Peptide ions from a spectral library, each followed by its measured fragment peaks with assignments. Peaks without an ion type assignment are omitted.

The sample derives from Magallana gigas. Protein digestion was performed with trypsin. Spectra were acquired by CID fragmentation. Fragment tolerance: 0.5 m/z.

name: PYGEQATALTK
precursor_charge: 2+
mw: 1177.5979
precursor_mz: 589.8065
peaks:
  233.2: 28  # a(2)
  248.3: 13  # y(2)
  261.2: 15  # b(2)
  318.3: 5  # b(3)
  344.3: 4  # y(3)-NH3
  361.3: 4  # y(3)
  419.3: 3  # a(4)
  432.4: 8  # y(4)
  447.3: 13  # b(4)
  448.3: 3  # b(4) 13C
  533.4: 13  # y(5)
  534.3: 3  # y(5) 13C
  541.5: 13  # y(10)++
  575.2: 13  # b(5)
  576.2: 4  # b(5) 13C
  604.4: 15  # y(6)
  605.4: 5  # y(6) 13C
  646.3: 5  # b(6)
  715.5: 7  # y(7)-NH3
  716.6: 3  # y(7)-NH3 13C
  729.4: 3  # b(7)-H2O
  732.5: 22  # y(7)
  733.4: 7  # y(7) 13C
  800.5: 4  # b(8)-H2O
  818.4: 6  # b(8)
  819.6: 3  # b(8) 13C
  861.5: 9  # y(8)
  862.5: 3  # y(8) 13C
  900.5: 8  # y(9)-H2O
  913.5: 5  # b(9)-H2O
  918.5: 100  # y(9)
  919.5: 36  # y(9) 13C
  931.5: 12  # b(9)
  932.5: 5  # b(9) 13C
  1032.4: 5  # b(10)
  1081.6: 21  # y(10)
  1082.5: 11  # y(10) 13C
Estimated confidence: 99%

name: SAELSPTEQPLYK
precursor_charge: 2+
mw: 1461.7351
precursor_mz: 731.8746
peaks:
  288.1: 8  # b(3)
  310.2: 3  # y(2)
  470.3: 13  # b(5)-H2O
  488.3: 27  # b(5)
  520.3: 20  # y(4)
  521.4: 5  # y(4) 13C
  648.3: 9  # y(5)
  686.4: 8  # b(7)
  722.7: 30  # prec-H2O++
  878.5: 4  # y(7)
  926.4: 7  # b(9)-NH3
  943.4: 17  # b(9)
  944.4: 5  # b(9) 13C
  975.5: 100  # y(8)
  1062.5: 43  # y(9)
  1063.5: 16  # y(9) 13C
  1153.5: 5  # b(11)
  1175.6: 7  # y(10)
  1316.7: 8  # b(12)
  1317.6: 7  # b(12) 13C
Estimated confidence: 99%

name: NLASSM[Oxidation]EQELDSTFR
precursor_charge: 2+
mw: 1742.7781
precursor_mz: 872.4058
peaks:
  423.3: 9  # y(3)
  510.3: 28  # y(4)
  625.4: 25  # y(5)
  626.4: 10  # y(5) 13C
  738.5: 18  # y(6)
  759.0: 58  # y(13)++
  863.6: 100  # prec-H2O++
  989.5: 7  # b(9)-NH3
  995.5: 14  # y(8)
  1119.6: 14  # b(10)
  1120.7: 8  # b(10) 13C
  1124.6: 9  # y(9)
  1234.5: 14  # b(11)
  1235.7: 9  # b(11) 13C
  1358.7: 12  # y(11)
  1445.6: 22  # y(12)
  1446.6: 19  # y(12) 13C
  1516.7: 10  # y(13)
  1517.8: 8  # y(13) 13C
Estimated confidence: 90%